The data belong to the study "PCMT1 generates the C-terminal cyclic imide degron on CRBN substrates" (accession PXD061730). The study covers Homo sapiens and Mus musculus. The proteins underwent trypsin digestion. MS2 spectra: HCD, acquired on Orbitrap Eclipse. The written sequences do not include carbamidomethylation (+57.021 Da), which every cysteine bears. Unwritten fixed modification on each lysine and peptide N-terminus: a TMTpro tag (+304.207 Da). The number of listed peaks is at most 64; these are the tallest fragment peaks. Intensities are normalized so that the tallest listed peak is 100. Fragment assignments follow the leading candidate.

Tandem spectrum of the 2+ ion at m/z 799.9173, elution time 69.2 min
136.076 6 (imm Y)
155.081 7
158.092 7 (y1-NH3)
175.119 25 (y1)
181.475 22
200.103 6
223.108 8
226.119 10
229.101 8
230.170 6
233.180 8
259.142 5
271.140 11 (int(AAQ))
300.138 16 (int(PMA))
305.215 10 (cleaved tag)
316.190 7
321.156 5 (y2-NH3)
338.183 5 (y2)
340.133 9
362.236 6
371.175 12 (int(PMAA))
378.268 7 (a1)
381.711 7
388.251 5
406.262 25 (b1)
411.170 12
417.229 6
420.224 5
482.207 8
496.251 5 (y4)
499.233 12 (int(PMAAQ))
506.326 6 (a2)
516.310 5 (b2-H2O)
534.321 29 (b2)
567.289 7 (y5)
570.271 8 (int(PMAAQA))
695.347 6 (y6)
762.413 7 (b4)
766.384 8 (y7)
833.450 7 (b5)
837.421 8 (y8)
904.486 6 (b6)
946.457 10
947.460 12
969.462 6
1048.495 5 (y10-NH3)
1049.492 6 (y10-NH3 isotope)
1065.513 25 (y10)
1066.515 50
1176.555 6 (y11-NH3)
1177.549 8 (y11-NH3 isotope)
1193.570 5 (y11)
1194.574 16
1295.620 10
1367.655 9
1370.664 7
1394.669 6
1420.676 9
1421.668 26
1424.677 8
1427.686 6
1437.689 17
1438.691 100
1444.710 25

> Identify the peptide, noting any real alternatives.
TQPMAAQAASYR
Estimated probability: 0.99